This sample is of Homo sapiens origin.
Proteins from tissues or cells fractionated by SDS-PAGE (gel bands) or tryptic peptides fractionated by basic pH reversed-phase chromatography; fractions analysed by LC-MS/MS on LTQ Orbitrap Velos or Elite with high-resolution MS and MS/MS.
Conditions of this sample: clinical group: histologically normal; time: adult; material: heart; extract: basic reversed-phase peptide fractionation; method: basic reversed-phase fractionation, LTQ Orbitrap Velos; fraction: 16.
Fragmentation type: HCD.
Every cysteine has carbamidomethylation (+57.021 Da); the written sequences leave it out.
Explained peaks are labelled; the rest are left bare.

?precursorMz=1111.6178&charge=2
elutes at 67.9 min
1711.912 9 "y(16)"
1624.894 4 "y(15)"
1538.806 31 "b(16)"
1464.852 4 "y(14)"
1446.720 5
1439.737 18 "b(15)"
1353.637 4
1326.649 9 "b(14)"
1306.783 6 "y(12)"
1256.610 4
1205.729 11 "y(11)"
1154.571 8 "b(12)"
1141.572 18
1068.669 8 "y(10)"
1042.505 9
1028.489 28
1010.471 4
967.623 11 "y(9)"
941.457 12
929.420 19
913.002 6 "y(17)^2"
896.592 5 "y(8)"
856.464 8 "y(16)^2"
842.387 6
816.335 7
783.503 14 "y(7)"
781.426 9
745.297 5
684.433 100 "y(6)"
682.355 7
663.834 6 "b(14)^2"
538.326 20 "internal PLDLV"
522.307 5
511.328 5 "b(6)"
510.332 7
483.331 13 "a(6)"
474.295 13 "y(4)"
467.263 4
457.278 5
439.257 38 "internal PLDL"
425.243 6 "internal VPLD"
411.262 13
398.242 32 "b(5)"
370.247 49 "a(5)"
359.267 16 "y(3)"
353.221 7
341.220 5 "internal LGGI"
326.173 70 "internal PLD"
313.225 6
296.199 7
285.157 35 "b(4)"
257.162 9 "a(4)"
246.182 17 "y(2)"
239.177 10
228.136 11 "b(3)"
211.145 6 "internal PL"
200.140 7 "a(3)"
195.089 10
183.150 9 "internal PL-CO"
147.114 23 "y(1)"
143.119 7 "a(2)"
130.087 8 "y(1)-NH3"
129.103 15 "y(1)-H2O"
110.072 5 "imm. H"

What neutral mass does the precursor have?
The calculation (m/z − 1.00728) × 2 returns 2221.221 Da.

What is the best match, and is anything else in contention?
1. GLGGIISCGTTHTALVPLDLVK (confident)

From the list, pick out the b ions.
b3, b4, b5, b6, b12, b14, b15 and b16.

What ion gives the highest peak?
m/z 684.433 is assigned as y(6), that is, the last 6 residues (PLDLVK), charge 1+.